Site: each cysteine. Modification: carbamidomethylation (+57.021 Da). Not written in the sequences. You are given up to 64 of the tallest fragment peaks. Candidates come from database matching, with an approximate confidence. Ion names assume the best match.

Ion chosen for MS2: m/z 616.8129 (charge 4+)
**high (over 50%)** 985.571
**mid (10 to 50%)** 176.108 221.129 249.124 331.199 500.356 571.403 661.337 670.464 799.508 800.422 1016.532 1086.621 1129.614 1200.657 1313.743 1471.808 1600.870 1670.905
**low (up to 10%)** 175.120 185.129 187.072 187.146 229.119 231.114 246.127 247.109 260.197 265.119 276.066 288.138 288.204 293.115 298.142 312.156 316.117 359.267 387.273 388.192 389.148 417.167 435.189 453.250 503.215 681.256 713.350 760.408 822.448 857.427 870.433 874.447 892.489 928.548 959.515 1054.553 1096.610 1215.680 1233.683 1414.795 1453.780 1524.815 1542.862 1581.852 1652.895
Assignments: 260.197 [y2 +LK], 359.267 [y3 +V], 822.448 [y7], 959.515 [y8 +H], 1016.532 [y9 +G], 1129.614 [y10 +L], 1200.657 [y11 +A], 1313.743 [y12 +L], 1414.795 [y13 +T], 1471.808 [y14 +G], 1542.862 [y15 +A], 800.422 [y16(2+) +G], 1670.905 [y17 +A], 892.489 [y18(2+) +L], 293.115 [b2 +EY], 681.256 [b5 +LDC], 1453.780 [y14-H2O], 1524.815 [y15-H2O], 1581.852 [y16-H2O], 1652.895 [y17-H2O], 388.192 [b3-H2O], 503.215 [b4-H2O], 265.119 [a2], 312.156 [int PDV], 389.148 [int LDC]
Suggested sequence: EYLDCLAGAGTLALGHNHPDVLK (prob. 0.99)
Modifications: only the fixed ones
Calculated monoisotopic mass: 2463.2216 Da
Precursor mass error: +0.3 ppm
Measured neutral mass: 2463.222 Da
Order taken from the database: E1-Y2, L3-C5, N17-D20, L22-K23

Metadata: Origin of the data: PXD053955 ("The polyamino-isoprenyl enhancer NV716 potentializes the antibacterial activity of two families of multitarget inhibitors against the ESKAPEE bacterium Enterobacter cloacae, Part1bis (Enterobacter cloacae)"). The sample under study is from Enterobacter cloacae. Sample details: strain: ATCC 23355; material: cell lysate; extract: streptavidin enrichment of click-labelled proteins. Digestion: trypsin. Recorded on Q Exactive Plus. Multiply charged fragments may be listed at their singly charged m/z, since the data were charge-deconvoluted.